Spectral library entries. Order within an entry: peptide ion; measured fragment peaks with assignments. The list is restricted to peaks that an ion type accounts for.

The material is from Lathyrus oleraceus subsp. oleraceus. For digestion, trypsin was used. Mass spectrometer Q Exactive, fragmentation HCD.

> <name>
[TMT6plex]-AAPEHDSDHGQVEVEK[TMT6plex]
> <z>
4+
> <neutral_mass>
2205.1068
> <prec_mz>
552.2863
mass/charge;relative abundance;Annotation
110.072;97;imm(H)
158.092;8;GQ-CO internal
186.087;7;GQ internal
195.087;7;HG internal
225.098;8;HD-CO internal
230.170;100;whole tag
253.093;10;HD internal
273.212;14;a_1+
301.207;17;b_1+
344.250;8;a_2+
368.202;9;b_5++
372.244;56;b_2+
376.275;54;y_1+
397.186;10;b_9+++
397.520;11;b_9+++ 13C
416.193;11;b_10+++
425.716;21;b_6++
455.153;11;HDSD internal
458.878;9;b_11+++
487.308;15;y_2-H2O+
505.317;48;y_2+
517.742;6;b_8-H2O++
526.746;32;b_8++
570.345;11;a_4+
595.275;9;b_9++
598.339;37;b_4+
604.385;25;y_3+
623.786;21;b_10++
687.817;8;b_11++
715.420;10;y_4-H2O+
733.430;14;y_4+
850.427;7;b_6+
1052.485;8;b_8+
Confidence in the match: 99%

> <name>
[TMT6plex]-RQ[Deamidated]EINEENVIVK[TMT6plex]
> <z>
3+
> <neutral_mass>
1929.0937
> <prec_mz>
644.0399
mass/charge;relative abundance;Annotation
186.124;9;NV-CO internal
214.118;5;NV internal
226.082;5;NE-H2O internal
230.170;48;whole tag
244.093;8;NE internal
258.161;4;b_2++
259.093;4;Q[Deamidated]E internal
322.682;25;b_3++
344.249;10;y_4++
355.125;4;NEE-H2O internal
373.136;4;NEE internal
376.275;77;y_1+
386.274;5;b_1+
436.245;27;b_5++
475.344;100;y_2+
498.287;5;b_2-NH3+
500.767;31;b_6++
515.312;4;b_2+
556.283;5;b_7-H2O++
565.288;42;b_7++
588.428;52;y_3+
613.305;5;b_8-H2O++
613.797;14;b_8-NH3++
622.310;70;b_8++
626.346;6;b_3-H2O+
627.329;23;b_3-NH3+
671.844;5;b_9++
687.494;9;y_4+
740.417;11;b_4-NH3+
757.441;4;b_4+
801.538;4;y_5+
854.456;10;b_5-NH3+
871.482;9;b_5+
972.528;8;a_6+
1000.529;6;b_6+
1101.580;6;a_7+
1129.575;9;b_7+
1215.617;6;a_8+
1226.585;4;b_8-NH3+
1243.612;18;b_8+
Confidence in the match: 99%

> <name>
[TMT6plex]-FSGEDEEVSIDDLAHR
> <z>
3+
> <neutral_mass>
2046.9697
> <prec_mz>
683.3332
mass/charge;relative abundance;Annotation
110.072;33;imm(H)
112.087;5;imm(R-NH3)
158.092;14;y_1-NH3+
173.128;35;SI-CO internal
175.119;75;y_1+
183.113;7;SI-H2O internal
187.108;7;VS internal
201.123;24;SI internal
209.103;11;AH internal
217.082;8;ED-CO internal
230.170;43;whole tag
245.077;20;ED internal
295.151;16;y_2-NH3+
312.178;15;y_2+
344.145;9;IDD internal
349.243;9;a_1+
366.188;8;y_3-NH3+
377.238;23;b_1+
383.214;16;y_3+
464.271;20;b_2+
496.299;50;y_4+
521.292;23;b_3+
594.299;5;y_5-NH3+
611.326;31;y_5+
622.340;15;a_4+
650.334;37;b_4+
726.352;40;y_6+
765.361;100;b_5+
839.436;16;y_7+
866.408;16;a_6+
894.404;50;b_6+
926.470;38;y_8+
995.452;22;a_7+
1023.447;40;b_7+
1025.538;8;y_9+
Confidence in the match: 99%

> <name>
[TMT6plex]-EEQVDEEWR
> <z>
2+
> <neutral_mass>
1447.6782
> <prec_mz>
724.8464
mass/charge;relative abundance;Annotation
112.087;8;imm(R-NH3)
157.108;4;y_1-H2O+
158.092;26;y_1-NH3+
159.092;71;imm(W)
175.119;76;y_1+
215.103;6;VD internal
217.082;5;DE-CO internal
230.170;63;whole tag
240.097;9;EQ-H2O internal
241.082;8;EE-H2O internal
245.076;10;DE internal
258.109;9;EQ internal
259.093;5;EE internal
331.217;26;a_1+
344.171;28;y_2-NH3+
359.212;39;b_1+
361.198;100;y_2+
374.119;6;DEE internal
460.260;14;a_2+
488.255;38;b_2+
490.241;16;y_3+
588.319;13;a_3+
601.273;5;y_4-H2O+
616.313;50;b_3+
619.283;50;y_4+
687.386;6;a_4+
715.382;19;b_4+
717.284;4;y_5-NH3+
734.311;6;y_5+
830.409;61;b_5+
833.381;4;y_6+
931.457;8;a_6+
959.451;23;b_6+
961.434;6;y_7+
1060.498;5;a_7+
1088.492;14;b_7+
1090.481;11;y_8+
Confidence in the match: 99%

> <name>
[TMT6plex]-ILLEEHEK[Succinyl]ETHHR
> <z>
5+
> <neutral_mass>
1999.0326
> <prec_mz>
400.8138
mass/charge;relative abundance;Annotation
110.072;88;imm(H)
112.087;4;imm(R-NH3)
158.092;4;y_1-NH3+
175.119;39;y_1+
184.097;8;y_4+++
221.103;12;TH-H2O internal
225.122;6;y_3++
230.170;100;whole tag
231.097;5;ET internal
239.114;7;TH internal
249.098;13;EH-H2O internal
267.109;14;EH internal
275.125;4;HH internal
275.646;3;y_4++
294.167;3;y_2-H2O+
295.151;7;y_2-NH3+
312.177;29;y_2+
315.259;45;a_1+
343.254;81;b_1+
378.140;17;EEH-H2O internal
396.151;6;EEH internal
428.344;5;a_2+
449.237;14;y_3+
456.338;34;b_2+
550.285;12;y_4+
679.328;8;y_5+
907.439;4;y_6+
1036.485;3;y_7+
Confidence in the match: 85%